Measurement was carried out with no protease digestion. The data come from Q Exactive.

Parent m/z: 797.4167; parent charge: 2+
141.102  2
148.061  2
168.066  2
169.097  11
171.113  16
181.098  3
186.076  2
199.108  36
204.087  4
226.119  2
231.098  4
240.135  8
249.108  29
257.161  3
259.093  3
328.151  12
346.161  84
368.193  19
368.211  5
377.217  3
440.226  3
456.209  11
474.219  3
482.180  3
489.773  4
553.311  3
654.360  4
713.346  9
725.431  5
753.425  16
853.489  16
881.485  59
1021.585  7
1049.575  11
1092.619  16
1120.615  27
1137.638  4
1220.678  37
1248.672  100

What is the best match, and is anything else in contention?
RGPEITVQPAAQPTE
ID confidence: 99%
Alternatives: none close

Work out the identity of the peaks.
141.10 int PA-CO; 148.06 y1+; 169.10 int PA; 171.11 int PT-CO; 181.10 int PT-H2O; 199.11 int PT; 226.12 int QP; 231.10 y2-H2O+; 240.14 int PAA; 249.11 y2+; 328.15 y3-H2O+; 346.16 y3+; 368.19 int QPAA; 368.21 b7-H2O++; 377.22 b7++; 440.23 b4+; 456.21 y4-H2O+; 474.22 y4+; 489.77 b9++; 553.31 b5+; 654.36 b6+; 713.35 y7+; 725.43 a7+; 753.43 b7+; 853.49 a8+; 881.49 b8+; 1021.59 a10+; 1049.58 b10+; 1092.62 a11+; 1120.62 b11+; 1220.68 a12+; 1248.67 b12+

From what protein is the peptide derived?
Vascular endothelial growth factor receptor 2 (Kdr, P35918, Mus musculus), residues 547 to 561.

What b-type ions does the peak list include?
b4, b5, b6, b7, b8, b9, b10, b11 and b12.